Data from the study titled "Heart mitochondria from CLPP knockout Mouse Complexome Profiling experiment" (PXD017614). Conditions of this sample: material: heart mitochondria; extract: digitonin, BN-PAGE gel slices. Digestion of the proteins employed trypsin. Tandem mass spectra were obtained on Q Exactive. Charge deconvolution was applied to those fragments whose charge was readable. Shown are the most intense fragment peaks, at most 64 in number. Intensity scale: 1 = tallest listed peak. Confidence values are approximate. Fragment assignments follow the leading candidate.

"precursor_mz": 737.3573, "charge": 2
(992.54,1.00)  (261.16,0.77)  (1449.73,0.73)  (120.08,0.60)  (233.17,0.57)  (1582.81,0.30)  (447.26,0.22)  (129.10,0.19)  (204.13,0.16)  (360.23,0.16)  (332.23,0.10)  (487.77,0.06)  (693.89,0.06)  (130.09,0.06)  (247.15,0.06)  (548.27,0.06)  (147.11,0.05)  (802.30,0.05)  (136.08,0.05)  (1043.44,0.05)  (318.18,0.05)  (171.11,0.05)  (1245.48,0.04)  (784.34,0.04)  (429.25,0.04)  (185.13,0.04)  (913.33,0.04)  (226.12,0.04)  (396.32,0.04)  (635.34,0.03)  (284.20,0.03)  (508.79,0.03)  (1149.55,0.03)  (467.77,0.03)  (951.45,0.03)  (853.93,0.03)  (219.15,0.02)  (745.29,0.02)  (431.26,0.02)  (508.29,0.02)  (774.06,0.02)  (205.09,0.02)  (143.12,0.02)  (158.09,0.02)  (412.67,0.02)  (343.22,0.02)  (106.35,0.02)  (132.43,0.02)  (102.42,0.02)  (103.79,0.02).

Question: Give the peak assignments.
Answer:
- 147.11: y1+ +K
- 204.13: y2+ +G
- 332.23: y3+ +K
- 447.26: y4+ +D
- 745.29: y6+ +C[+47.9847]M[+15.9949]
- 802.30: y7+ +G
- 1043.44: y9+ +LQ
- 261.16: b2+ +LF
- 360.23: b3+ +V
- 431.26: b4+ +A
- 129.10: y1-H2O+
- 130.09: y1-NH3+
- 429.25: y4-H2O+
- 913.33: y8-NH3+
- 1149.55: y11-CH4SO+
- 233.17: a2+
- 143.12: int. VA-CO
- 171.11: int. VA
- 185.13: int. AL
- 219.15: int. FV-CO
- 247.15: int. FV
- 284.20: int. VAL
- 318.18: int. FVA
- 120.08: imm. F

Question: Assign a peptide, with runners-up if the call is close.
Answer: LFVALQGC[+47.9847]M[+15.9949]DKGK
Probability: 90%

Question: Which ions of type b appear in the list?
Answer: b2, b3 and b4.